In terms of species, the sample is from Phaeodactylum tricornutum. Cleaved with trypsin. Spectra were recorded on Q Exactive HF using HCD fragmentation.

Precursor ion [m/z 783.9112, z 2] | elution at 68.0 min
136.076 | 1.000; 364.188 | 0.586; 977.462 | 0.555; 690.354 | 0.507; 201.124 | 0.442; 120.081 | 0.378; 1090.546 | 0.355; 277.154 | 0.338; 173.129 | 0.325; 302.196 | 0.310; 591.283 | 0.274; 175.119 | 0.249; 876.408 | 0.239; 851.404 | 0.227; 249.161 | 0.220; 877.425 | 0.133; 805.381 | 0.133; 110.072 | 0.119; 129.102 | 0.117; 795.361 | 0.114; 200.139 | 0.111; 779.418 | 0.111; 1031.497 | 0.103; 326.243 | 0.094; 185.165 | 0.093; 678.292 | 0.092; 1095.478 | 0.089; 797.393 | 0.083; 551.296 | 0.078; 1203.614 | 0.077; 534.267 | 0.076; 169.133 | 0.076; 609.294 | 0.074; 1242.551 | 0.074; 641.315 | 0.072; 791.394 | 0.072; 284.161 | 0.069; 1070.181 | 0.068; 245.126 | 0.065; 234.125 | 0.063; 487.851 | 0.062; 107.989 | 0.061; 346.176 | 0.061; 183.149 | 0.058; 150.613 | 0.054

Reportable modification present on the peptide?
No reportable modification.

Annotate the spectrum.
| m/z | ion |
|---|---|
| 175.119 | y1 |
| 534.267 | y5 |
| 591.283 | y6 |
| 690.354 | y7 |
| 805.381 | y8 |
| 876.408 | y9 |
| 977.462 | y10 |
| 1090.546 | y11 |
| 1203.614 | y12 |
| 201.124 | b2 |
| 364.188 | b3 |
| 245.126 | y2-NH3 |
| 346.176 | b3-H2O |
| 173.129 | a2 |
| 249.161 | internal IY-CO |
| 277.154 | internal IY |
| 136.076 | imm. Y |

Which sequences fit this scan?
SIYLLTADVGGTNSR
Certainty: 0.99

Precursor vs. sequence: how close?
Since the calculated m/z is 783.9097, the error works out to +1.9 ppm.

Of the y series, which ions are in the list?
y1, y5, y6, y7, y8, y9, y10, y11 and y12.

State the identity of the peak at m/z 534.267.
Assignment for m/z 534.267: y5, i.e. the last 5 residues (GTNSR), charge 1+.